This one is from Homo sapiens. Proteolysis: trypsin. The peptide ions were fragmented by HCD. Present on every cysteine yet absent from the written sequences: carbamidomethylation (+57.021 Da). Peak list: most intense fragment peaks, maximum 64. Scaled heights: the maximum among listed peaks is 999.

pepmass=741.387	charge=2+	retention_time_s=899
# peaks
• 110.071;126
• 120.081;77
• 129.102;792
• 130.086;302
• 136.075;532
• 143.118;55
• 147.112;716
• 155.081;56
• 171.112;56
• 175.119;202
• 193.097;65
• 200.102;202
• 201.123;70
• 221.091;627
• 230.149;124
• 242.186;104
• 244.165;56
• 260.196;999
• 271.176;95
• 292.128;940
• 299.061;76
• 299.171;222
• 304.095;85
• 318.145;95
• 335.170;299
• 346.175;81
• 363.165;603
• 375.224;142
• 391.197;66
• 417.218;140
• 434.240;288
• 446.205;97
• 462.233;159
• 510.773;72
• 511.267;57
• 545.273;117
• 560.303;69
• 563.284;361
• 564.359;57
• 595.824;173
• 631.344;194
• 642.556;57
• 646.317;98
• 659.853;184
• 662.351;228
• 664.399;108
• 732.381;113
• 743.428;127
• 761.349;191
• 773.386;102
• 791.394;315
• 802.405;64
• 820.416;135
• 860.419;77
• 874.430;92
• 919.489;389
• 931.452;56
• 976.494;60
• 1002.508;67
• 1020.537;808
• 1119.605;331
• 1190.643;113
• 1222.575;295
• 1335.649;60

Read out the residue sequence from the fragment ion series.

The precursor at m/z 741.387 with charge 2+ has a neutral mass of 1480.759 Da.

The y-ion series, read from the C-terminus, with a start of 19.018 (water plus a proton):
y1 147.112: +128.094 = K
y2 260.196: +113.084 = L/I
y3 375.224: +115.028 = D
y? 662.351: +287.127 = a gap consistent with M + R, or T + W
y? 791.394: +129.043 = E
y? 1020.537: +229.143 = a gap consistent with K + T
y? 1119.605: +99.068 = V
y? 1190.643: +71.038 = A
Between the last y ion and the whole peptide (MH+): 291.12 = a gap consistent with Q + Y

Starting from a proton (1.007), the b series reads from the N-terminus:
b2 221.091: +220.084 = a gap consistent with G + Y
b3 292.128: +71.037 = A
b4 363.165: +71.037 = A
b5 462.233: +99.068 = V
b6 563.284: +101.051 = T
b8 820.416: +257.132 = a gap consistent with A + W, or E + K, or R + T
b9 919.489: +99.073 = V
b? 1222.575: +303.086 = a gap, not read here
b? 1335.649: +113.074 = L/I
Going from the last b ion to the whole peptide (MH+ minus water): 128.11 = K

From b 563.284, y 791.394 and the neutral mass: 128.10 = K
From b 919.489, y 375.224 and the neutral mass: 188.06 = a gap consistent with G + M, or S + T

Sequence with mass gaps: (220.084 Da)AAVTKEV(188.06 Da)DLK. L is written for L/I.

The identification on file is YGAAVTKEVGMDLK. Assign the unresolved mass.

- YG: calculated 220.085, observed 220.084
- GM: calculated 188.062, observed 188.06
Its calculated mass is 1480.760 Da, and the precursor gives 1480.759.

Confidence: 0.99
Matched peaks:
y1	147.11
y2	260.20
y3	375.22
y6	662.35
y7	791.39
y9	1020.54
y9^2+	510.77
y10	1119.61
y10^2+	560.30
y11	1190.64
y11^2+	595.82
y12^2+	631.34
y13^2+	659.85
b2	221.09
b3	292.13
b4	363.17
b5	462.23
b6	563.28
b8	820.42
b9	919.49
b12	1222.58
b13	1335.65
y1-H2O	129.10
y1-NH3	130.09
y2-H2O	242.19
y7-H2O	773.39
b6-H2O	545.27
b8-H2O	802.41
a2	193.10
a4	335.17
a5	434.24
parent-H2O^2+	732.38
internal AV-CO	143.12
internal AV	171.11
internal GAA	200.10
internal VT	201.12
internal TK	230.15
internal GAAV	299.17
internal GMD	304.10
immonium Y	136.08